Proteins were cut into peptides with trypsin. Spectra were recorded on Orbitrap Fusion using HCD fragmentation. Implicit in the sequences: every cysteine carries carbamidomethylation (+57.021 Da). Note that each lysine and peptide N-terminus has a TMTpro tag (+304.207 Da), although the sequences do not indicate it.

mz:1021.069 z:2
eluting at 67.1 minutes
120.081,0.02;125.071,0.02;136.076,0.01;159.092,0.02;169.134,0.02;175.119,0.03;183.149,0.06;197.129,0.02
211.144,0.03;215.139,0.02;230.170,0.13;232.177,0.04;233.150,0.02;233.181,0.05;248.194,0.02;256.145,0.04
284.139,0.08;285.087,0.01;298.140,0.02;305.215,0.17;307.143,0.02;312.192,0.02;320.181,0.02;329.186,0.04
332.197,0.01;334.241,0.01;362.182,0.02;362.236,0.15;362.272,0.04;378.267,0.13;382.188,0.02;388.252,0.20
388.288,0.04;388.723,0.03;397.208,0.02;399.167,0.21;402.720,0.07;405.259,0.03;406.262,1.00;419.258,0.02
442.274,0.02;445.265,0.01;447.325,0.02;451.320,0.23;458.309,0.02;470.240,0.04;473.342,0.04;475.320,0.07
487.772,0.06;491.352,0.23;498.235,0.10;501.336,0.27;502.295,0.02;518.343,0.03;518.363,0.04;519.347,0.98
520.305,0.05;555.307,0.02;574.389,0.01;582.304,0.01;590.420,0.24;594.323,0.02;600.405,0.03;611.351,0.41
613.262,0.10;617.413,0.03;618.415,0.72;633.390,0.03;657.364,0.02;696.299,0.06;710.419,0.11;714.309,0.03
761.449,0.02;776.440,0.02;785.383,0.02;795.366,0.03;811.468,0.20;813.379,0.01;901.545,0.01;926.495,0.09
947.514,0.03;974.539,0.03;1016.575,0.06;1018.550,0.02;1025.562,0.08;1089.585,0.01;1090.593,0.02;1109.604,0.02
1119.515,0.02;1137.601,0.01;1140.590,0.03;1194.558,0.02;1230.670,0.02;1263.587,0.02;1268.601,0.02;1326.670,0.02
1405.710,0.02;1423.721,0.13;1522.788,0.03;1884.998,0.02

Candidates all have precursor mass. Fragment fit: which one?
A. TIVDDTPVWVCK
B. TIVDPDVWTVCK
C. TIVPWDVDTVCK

Best fit: C
Matches (b and y ions) = 8 for A, 10 for B and 16 for C.

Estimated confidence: confident
Interpreted peaks: 451.320 is y1, 611.351 is y2, 710.419 is y3, 811.468 is y4, 926.495 is y5, 1025.562 is y6, 1140.590 is y7, 1326.670 is y8, 1423.721 is y9, 1522.788 is y10, 406.262 is b1, 519.347 is b2, 618.415 is b3, 901.545 is b5, 1016.575 is b6, 1230.670 is b8, 594.323 is y2-NH3, 1405.710 is y9-H2O, 501.336 is b2-H2O, 600.405 is b3-H2O, 378.267 is a1, 491.352 is a2, 590.420 is a3, 169.134 is internal VP-CO, 197.129 is internal VP, 256.145 is internal PW-CO, 284.139 is internal PW, 399.167 is internal PWD, 498.235 is internal VPWD, 613.262 is internal PWDVD, 714.309 is internal PWDVDT, 159.092 is imm. W, 305.215 is tag ion